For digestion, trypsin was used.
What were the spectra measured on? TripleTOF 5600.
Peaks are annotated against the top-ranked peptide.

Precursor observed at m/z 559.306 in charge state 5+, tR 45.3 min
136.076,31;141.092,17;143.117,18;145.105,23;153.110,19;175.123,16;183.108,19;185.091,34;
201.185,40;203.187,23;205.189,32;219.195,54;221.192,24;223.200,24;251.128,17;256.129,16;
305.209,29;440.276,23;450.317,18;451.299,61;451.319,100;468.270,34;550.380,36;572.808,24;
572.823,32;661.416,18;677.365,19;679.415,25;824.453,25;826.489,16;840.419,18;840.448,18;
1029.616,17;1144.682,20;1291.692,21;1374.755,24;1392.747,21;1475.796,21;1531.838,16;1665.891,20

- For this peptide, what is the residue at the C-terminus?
  Residue: lysine (K).

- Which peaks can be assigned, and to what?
  136.076 (Imm-Y); 305.209 (whole tag); 440.276 (a1); 451.319 (y1); 468.270 (b1); 550.380 (y2); 572.823 (b4^2+); 661.416 (y3-H2O); 679.415 (y3); 824.453 (b9-H2O^2+); 826.489 (y4); 1029.616 (b3); 1291.692 (b5); 1374.755 (b6-H2O); 1392.747 (b6); 1475.796 (b7-H2O); 1665.891 (b9)

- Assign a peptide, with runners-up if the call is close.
  [+304.2054]-YK[+304.2054]EDFTTTAVAMFEVK[+304.2054]
Confidence in the match: 99%
Could also be: nothing close